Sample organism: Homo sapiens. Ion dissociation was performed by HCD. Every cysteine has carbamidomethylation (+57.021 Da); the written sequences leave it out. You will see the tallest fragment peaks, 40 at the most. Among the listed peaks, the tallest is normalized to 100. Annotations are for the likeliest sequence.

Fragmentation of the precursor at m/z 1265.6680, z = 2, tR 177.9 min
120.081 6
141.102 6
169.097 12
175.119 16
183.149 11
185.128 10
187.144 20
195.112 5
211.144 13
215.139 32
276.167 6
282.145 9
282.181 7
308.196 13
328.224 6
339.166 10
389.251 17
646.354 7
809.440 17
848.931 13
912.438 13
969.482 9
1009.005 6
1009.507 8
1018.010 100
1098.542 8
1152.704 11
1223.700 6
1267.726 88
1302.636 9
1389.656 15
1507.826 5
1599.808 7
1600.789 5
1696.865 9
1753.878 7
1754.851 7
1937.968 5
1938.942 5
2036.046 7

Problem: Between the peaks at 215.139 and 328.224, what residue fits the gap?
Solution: Taking the difference yields 113.085, in agreement with leucine or isoleucine (L/I), residue mass 113.084.

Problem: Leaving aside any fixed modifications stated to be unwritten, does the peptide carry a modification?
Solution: Negative.

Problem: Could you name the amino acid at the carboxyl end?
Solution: Arginine, symbol R.

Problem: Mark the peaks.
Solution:
ion	m/z
y1	175.119
y2	276.167
y3	389.251
y8	912.438
y10	1098.542
y12	1302.636
y13	1389.656
y15	1599.808
y16	1696.865
y16²⁺	848.931
y17	1753.878
y19	1937.968
y19²⁺	969.482
y20²⁺	1018.010
b2	215.139
b3	328.224
y20-H2O²⁺	1009.005
a2	187.144
internal PA-CO	141.102
internal PA	169.097
internal LP-CO	183.149
internal PP	195.112
internal LP	211.144
internal PPS	282.145
internal LPA	282.181
internal PPI	308.196
internal PPSG	339.166
immonium F	120.081
y20-H2O²⁺ M+1	1009.507

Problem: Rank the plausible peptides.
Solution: TLLPAPPSGPPISGFSVGSTYDITR, very strong